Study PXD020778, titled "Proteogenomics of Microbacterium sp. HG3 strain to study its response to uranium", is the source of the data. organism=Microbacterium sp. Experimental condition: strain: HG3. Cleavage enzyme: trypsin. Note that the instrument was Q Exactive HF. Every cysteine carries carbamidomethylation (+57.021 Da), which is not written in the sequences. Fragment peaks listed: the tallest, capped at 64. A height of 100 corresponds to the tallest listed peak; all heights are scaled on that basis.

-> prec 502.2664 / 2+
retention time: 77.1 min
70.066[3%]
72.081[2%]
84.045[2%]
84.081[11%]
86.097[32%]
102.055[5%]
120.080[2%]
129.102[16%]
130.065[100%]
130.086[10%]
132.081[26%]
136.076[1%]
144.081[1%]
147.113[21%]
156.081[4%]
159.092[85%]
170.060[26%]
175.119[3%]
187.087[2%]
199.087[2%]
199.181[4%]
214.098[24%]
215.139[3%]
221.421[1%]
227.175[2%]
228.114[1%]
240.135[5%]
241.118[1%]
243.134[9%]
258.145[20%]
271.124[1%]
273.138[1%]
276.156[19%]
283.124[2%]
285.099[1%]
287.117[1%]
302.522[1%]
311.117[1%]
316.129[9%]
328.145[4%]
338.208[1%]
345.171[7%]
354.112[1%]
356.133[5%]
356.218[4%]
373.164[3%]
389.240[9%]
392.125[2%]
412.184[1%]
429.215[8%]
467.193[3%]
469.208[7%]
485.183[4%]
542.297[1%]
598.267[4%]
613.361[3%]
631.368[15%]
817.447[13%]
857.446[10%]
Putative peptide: WWELIEK
ID confidence: tentative
Other candidates: WWEIIEK [tentative]
These differ only by I and L, which have the same mass.
Observed mass: 1002.518 Da
Matched peaks (first sequence): imm(W) at 159.092 | imm(L/I) at 86.097 | y_1 at 147.113 | y_2-H2O at 258.145 | y_2 at 276.156 | y_1-H2O at 129.102 | y_5 at 631.368 | y_6 at 817.447 | imm(K-NH3) at 84.081 | y_1-NH3 at 130.086 | y_3 at 389.240 | int(EL) at 243.134 | int(WE) at 316.129 | int(WEL) at 429.215 | a_2 at 345.171 | imm(E) at 102.055 | int(ELI) at 356.218 | int(LI-CO) at 199.181 | b_2 at 373.164 | y_5-H2O at 613.361 | int(EL-CO) at 215.139 | imm(E-H2O) at 84.045 | int(LI) at 227.175 | int(ELI-H2O) at 338.208 | int(WELI) at 542.297